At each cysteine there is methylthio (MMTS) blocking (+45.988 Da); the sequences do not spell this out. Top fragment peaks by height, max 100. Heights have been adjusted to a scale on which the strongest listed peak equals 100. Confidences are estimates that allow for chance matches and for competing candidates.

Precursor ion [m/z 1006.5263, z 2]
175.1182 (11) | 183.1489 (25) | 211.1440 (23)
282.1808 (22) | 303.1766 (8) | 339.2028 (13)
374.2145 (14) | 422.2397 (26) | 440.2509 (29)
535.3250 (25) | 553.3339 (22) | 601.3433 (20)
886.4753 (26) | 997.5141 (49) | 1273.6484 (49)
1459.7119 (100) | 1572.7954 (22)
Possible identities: {"PLAGTIGEGTTQGLDNLAQR": 0.99}
Mods: none | Monoisotopic mass: 2011.0334 Da | Precursor mass error: +2.3 ppm | Explained intensity: 100% | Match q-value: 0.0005 | Neutral mass: 2011.038 Da | Peptide ends: one end was not made by the enzyme
Peak identities:
- y1, 175.1182
- a2, 183.1489
- b2, 211.1440
- b3, 282.1808
- y2, 303.1766
- b4, 339.2028
- y3, 374.2145
- b5-H2O, 422.2397
- b5, 440.2509
- b6-H2O, 535.3250
- b6, 553.3339
- y5, 601.3433
- y8, 886.4753
- parent-H2O²⁺, 997.5141
- y12, 1273.6484
- y14, 1459.7119
- y15, 1572.7954

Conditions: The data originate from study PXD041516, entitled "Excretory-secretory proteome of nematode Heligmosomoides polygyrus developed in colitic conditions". In terms of species, the sample is from Heligmosomoides polygyrus bakeri. Recorded for this sample: material: excretory-secretory products; time: L4 stage (6 days post infection). For digestion, trypsin was used. Mass spectrometer: LTQ Orbitrap Elite.